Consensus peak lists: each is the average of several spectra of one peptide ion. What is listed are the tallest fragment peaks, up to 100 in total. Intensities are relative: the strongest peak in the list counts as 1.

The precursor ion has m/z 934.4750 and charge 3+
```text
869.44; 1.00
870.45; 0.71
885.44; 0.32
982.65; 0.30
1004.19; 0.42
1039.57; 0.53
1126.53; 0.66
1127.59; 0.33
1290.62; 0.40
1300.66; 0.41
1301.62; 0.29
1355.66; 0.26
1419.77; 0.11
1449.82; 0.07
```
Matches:
  Q[Gln->pyro-Glu]VPQAQHISLTNFLDSGLYTSLTER	90%
Elemental formula: C124H193N33O41
Theoretical neutral mass: 2800.4032 Da
Share of listed intensity explained: 80%
Cleavages seen: 6 of 24
Species: Escherichia coli
Order taken from the database: Q1-I8, S9-N12, F13-D15, Y19-R25
Peak identities: 869.44 y7 | 982.65 y8 | 1039.57 y9 | 1126.53 y10 | 885.44 b8 | 1300.66 b12 | 1419.77 a13 | 870.45 y7 13C | 1127.59 y10 13C | 1301.62 b12 13C

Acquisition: The sample is from Escherichia coli. Fragmentation used: HCD. Low-resolution MS/MS; allow 0.5 m/z on fragment masses.